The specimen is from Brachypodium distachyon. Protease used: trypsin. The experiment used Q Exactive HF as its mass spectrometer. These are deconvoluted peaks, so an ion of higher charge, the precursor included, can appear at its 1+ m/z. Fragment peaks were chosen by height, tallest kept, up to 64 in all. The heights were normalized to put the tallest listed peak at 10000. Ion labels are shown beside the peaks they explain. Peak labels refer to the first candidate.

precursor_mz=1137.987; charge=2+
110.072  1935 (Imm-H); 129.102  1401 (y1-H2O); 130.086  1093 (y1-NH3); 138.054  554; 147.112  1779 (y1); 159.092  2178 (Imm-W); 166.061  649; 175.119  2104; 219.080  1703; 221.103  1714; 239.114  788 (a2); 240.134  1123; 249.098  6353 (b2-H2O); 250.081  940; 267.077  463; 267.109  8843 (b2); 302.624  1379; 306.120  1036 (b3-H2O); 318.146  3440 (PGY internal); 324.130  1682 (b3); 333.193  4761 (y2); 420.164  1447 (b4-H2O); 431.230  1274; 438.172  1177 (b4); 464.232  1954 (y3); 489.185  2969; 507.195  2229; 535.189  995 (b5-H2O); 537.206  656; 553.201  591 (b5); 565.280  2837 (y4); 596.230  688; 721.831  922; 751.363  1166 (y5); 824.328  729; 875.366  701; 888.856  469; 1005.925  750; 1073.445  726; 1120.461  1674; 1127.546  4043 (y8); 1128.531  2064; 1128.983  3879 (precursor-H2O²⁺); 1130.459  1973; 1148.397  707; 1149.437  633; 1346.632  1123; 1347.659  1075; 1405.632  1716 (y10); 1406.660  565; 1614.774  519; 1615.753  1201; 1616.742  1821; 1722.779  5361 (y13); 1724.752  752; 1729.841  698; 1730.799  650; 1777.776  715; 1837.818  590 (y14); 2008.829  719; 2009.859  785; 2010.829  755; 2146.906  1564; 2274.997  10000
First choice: EHGNS[Formyl]PGYYDGRYWTMWK
Est. probability: 90%
Chemical formula: C104H135N27O30S
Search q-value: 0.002
Measured neutral mass: 2273.959 Da